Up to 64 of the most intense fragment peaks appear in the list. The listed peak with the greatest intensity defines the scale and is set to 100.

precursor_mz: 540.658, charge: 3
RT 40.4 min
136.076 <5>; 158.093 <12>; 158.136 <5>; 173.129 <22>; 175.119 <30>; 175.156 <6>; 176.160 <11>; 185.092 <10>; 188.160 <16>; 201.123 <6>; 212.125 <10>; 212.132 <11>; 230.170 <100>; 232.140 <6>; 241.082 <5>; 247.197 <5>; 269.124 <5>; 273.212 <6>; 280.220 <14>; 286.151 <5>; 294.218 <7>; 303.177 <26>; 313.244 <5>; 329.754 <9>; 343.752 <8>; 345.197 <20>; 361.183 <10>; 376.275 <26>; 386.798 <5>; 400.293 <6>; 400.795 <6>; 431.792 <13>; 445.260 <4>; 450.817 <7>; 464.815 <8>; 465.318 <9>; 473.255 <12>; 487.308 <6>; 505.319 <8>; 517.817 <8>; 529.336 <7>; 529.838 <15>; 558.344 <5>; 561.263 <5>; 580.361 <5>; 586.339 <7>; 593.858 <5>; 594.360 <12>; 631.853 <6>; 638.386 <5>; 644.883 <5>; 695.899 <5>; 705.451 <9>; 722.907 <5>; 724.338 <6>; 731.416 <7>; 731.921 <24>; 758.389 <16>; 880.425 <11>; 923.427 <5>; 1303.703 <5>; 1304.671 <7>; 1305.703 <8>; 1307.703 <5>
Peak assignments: [(376.275, "y1"), (505.319, "y2"), (431.792, "y3++"), (517.817, "y5++"), (638.386, "y7++"), (345.197, "b1"), (473.255, "b2"), (586.339, "b3"), (758.389, "b5"), (487.308, "y2-H2O"), (445.260, "a2"), (558.344, "a3"), (230.170, "whole tag")]
Likeliest peptide: [TMT6plex]-N[Deamidated]QIGDK[TMT6plex]EK[TMT6plex]
ID confidence: very high
PTMs: a TMT 6/10/11-plex tag on the N-terminus, deamidation on N1, a TMT 6/10/11-plex tag on K6 and a TMT 6/10/11-plex tag on K8
Chemical formula: C62[13C]12H125N14[15N]3O22
Calculated mass: 1618.9499 Da
Intensity explained: 34%
Cleavages seen: 6 of 7
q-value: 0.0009
Observed mass: 1618.952 Da
Order not shown by the fragments: G4-D5

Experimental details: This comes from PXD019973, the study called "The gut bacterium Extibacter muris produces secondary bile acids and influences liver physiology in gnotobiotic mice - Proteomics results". The sample was sourced from Mus musculus. Proteins were cut into peptides with trypsin. Instrument of acquisition: Q Exactive HF.